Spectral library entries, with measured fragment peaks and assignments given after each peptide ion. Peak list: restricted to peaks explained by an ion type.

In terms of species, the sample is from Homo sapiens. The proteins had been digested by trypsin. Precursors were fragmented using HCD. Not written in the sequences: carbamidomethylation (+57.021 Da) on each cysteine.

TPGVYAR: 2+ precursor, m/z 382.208
- [127.0868, 36] internal-PG-28
- [136.0758, 172] Y immonium
- [155.0815, 211] internal-PG
- [158.0919, 19] y1-17
- [171.1128, 179] a2
- [175.1189, 144] y1
- [181.0964, 25] b2-18
- [199.1078, 64] b2
- [229.1299, 37] y2-17
- [238.1180, 23] b3-18
- [246.1562, 39] y2
- [254.1498, 285] internal-PGV
- [256.1293, 40] b3
- [320.1592, 31] internal-GVY
- [331.6845, 589] y6^2
- [373.2012, 33] prec-18^2
- [392.1926, 69] y3-17
- [409.2192, 242] y3
- [508.2874, 201] y4
- [548.2825, 18] y5-17
- [565.3091, 1000] y5
- [662.3619, 145] y6
Est. probability: 99%

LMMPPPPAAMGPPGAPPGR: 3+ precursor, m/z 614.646
- [127.0865, 94] internal-GP-28
- [155.0815, 84] internal-GP
- [175.1187, 52] y1
- [213.6262, 70] y4^2
- [217.1369, 351] a2
- [245.1318, 432] b2
- [326.1824, 317] y7^2
- [374.7084, 1000] y8^2
- [403.2199, 60] y9^2
- [426.2458, 302] y4
- [460.2546, 89] internal-PPPPA
- [497.2830, 67] y5
- [531.2937, 169] internal-PPPPAA
- [554.3069, 175] y6
- [570.2766, 57] b5
- [588.3043, 58] y13^2
- [636.8295, 385] y14^2
- [651.3571, 979] y7
- [685.3558, 295] y15^2
- [733.8819, 487] y16^2
- [748.4101, 351] y8
- [805.4322, 226] y9
- [906.4566, 138] b9
- [936.4694, 76] y10
- [1094.5265, 86] b11
- [1175.5966, 59] y13
- [1272.6542, 81] y14
- [1273.6561, 82] y14 M+1
Est. probability: 99%